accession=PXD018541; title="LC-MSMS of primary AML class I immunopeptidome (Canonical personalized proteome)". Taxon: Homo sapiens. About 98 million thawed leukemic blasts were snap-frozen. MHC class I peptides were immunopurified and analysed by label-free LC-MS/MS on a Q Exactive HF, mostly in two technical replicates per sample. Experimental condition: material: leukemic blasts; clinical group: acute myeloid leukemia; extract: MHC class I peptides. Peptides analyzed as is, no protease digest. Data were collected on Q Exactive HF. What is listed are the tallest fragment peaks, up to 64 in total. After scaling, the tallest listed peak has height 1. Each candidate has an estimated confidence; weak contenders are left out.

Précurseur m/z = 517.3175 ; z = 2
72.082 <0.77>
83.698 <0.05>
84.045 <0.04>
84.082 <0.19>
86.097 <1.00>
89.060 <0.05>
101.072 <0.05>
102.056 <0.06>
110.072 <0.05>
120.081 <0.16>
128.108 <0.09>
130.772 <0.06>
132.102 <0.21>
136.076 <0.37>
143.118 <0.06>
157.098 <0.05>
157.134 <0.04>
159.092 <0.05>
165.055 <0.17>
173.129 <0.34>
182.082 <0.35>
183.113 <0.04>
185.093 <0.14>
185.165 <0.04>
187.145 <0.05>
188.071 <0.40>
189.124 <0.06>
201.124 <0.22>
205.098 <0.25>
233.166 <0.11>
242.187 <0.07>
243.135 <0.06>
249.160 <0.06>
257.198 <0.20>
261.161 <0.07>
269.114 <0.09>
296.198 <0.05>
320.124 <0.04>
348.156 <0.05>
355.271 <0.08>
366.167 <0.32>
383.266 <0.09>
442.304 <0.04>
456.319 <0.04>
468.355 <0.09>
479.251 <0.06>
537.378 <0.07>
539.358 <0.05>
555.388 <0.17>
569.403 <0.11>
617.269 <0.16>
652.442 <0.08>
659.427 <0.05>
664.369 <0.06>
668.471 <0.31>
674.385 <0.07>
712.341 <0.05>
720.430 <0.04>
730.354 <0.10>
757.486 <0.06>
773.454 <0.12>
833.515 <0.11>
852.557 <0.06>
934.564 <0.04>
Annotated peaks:
ion	m/z
y1	182.082
y2	269.114
y3	366.167
y4	479.251
y6	720.430
y7	833.515
y8	934.564
b2	201.124
b4	442.304
b5	555.388
b6	668.471
b7^2	383.266
b8	852.557
y3-H2O	348.156
b2-H2O	183.113
b3-H2O	296.198
b5-H2O	537.378
a2	173.129
int. PS-CO	157.098
int. PS	185.093
int. LK	242.187
int. LKI	355.271
int. TLKI	456.319
int. LKIL	468.355
Imm-V	72.082
Imm-K-NH3	84.082
Imm-L/I	86.097
Imm-Y	136.076
Top hit: VTLKILPSY
P(correct): 0.99
Modified residues: none
Molecular formula: C50H84N10O13
Calculated monoisotopic mass: 1032.6219 Da
Mass error: -1.4 ppm
Backbone bonds with an ion: 8 of 8
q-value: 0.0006
Order not shown by the fragments: none